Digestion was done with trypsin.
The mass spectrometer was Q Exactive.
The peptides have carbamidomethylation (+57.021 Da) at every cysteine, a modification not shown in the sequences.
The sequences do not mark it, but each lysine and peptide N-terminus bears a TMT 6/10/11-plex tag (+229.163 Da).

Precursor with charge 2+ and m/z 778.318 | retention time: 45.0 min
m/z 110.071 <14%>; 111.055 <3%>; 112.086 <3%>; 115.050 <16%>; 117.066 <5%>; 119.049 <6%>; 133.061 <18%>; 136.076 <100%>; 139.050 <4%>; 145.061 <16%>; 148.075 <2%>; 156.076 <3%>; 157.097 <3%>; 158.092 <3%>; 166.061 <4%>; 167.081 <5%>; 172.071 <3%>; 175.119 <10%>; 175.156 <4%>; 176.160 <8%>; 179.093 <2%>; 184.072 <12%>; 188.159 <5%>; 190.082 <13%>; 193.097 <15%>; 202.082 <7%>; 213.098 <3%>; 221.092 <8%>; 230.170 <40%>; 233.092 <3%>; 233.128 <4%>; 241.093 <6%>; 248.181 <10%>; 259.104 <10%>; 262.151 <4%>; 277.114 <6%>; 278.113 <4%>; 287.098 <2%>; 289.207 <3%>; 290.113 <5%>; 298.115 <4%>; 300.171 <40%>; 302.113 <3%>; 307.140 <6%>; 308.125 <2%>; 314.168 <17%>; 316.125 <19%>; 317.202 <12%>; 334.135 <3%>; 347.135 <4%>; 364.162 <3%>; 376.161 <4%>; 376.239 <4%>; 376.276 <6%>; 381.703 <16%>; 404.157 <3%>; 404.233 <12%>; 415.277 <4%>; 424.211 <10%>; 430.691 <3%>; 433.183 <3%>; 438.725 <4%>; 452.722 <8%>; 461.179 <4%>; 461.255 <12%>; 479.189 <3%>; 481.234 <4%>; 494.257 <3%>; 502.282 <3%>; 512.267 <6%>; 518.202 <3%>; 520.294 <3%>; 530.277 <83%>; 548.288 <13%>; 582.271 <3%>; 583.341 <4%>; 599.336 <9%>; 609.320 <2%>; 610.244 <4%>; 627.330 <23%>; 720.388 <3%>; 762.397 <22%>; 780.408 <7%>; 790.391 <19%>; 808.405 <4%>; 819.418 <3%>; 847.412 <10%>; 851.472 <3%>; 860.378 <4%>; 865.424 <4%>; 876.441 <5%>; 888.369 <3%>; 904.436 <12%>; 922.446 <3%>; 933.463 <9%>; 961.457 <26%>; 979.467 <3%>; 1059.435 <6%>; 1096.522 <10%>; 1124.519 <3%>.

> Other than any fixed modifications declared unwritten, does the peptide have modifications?
Yes, report phosphorylation on S4.

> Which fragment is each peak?
y2 +GG = 133.061; y3 +G = 190.082; y4 +S = 277.114; y5 +G = 334.135; b1 +S = 317.202; b2 +S = 404.233; b3 +G = 461.255; b6 +S[Phospho]PY = 888.369; b9 +GGG = 1059.435; y2-H2O = 115.050; y3-H2O = 172.071; y4-H2O = 259.104; y5-H2O = 316.125; y6-H2O = 479.189; b4-H3PO4 = 530.277; b4-H2O = 610.244; b5-H3PO4 = 627.330; b6-H3PO4 = 790.391; b7-H3PO4 = 847.412; b8-H3PO4 = 904.436; b9-H3PO4 = 961.457; b10-H3PO4 = 1124.519; a1 = 289.207; a2 = 376.239; a6 = 860.378; int(SG-CO) = 117.066; int(SG) = 145.061; int(GSG-H2O) = 184.072; int(YG-CO) = 193.097; int(GSG) = 202.082; int(YG) = 221.092; int(YGG) = 278.113; int(YGS-H2O) = 290.113; int(YGS) = 308.125; Y immonium = 136.076; cleaved tag = 230.170

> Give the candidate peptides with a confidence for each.
  SSGS[Phospho]PYGGGYGSGGG, probability 0.99

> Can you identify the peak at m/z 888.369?
m/z 888.369 = b6; the first 6 residues (SSGSPY), charge 1+.

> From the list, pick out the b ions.
b1, b2, b3, b6 and b9.

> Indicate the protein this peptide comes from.
Heterogeneous nuclear ribonucleoprotein A3 (HNRNPA3, P51991), residues 355 to 369.

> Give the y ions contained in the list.
y2, y3, y4 and y5.